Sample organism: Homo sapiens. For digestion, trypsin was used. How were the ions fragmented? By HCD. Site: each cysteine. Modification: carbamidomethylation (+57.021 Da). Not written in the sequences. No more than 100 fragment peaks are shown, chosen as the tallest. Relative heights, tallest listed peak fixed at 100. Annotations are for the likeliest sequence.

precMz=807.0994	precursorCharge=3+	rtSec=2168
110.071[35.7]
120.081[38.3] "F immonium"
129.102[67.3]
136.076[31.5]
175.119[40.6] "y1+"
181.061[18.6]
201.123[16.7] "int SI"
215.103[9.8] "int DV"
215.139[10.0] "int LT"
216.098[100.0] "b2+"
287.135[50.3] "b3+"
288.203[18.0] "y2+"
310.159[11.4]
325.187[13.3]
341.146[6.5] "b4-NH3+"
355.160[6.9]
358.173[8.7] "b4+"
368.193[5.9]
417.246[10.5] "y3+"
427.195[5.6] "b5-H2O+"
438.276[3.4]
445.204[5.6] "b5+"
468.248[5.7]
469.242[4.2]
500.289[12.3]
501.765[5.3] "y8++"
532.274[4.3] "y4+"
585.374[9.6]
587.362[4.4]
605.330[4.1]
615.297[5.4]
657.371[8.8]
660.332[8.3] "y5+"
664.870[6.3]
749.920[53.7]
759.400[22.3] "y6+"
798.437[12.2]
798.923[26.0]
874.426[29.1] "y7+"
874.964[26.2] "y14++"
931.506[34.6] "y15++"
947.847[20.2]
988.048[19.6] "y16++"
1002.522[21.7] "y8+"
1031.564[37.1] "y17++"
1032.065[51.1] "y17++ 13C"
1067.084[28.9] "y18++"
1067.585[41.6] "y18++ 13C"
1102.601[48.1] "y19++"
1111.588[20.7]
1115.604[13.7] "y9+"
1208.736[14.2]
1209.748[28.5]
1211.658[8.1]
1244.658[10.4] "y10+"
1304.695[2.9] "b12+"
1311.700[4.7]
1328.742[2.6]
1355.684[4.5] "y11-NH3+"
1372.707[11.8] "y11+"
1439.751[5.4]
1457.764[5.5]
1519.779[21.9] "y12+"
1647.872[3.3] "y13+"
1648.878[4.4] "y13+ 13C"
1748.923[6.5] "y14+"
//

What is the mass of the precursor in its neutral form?
2418.276 Da; that is (m/z − 1.00728) times 3.

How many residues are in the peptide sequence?
21 residues.

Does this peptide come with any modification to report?
No.

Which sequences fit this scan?
SQAASILTKFQELKDVQDELR [0.99]